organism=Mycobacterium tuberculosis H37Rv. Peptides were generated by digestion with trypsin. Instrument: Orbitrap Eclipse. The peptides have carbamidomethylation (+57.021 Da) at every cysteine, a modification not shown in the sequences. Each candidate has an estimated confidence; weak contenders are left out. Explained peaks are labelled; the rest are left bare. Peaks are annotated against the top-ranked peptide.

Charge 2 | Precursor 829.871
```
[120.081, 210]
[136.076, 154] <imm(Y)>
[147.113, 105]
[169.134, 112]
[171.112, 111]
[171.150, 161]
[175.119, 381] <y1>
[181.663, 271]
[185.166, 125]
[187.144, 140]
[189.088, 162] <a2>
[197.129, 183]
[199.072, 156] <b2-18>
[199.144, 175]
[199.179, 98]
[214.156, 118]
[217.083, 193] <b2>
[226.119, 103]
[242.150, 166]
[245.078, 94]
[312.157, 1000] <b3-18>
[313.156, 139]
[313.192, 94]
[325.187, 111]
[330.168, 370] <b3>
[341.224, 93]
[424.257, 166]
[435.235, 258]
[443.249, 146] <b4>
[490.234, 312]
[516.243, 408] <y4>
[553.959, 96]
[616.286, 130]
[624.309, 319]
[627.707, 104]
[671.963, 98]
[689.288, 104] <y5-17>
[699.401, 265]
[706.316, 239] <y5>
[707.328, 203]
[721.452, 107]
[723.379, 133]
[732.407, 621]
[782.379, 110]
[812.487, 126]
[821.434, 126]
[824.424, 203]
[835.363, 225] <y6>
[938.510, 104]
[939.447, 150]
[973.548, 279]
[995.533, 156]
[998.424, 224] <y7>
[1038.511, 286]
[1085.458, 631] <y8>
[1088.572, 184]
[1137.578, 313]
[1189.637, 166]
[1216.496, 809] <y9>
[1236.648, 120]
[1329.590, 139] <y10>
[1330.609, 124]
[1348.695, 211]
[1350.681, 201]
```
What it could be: {"DTLIMSYEW(kyn)PEDR": "strong"}
Modifications: oxidation to kynurenine on W9
Molecular formula: C72H107N17O26S
Calculated mass: 1657.7294 Da
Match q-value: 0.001
Protein match: Conserved protein TB16.3 (TB16.3, O53519)
Protein's organism: Mycobacterium tuberculosis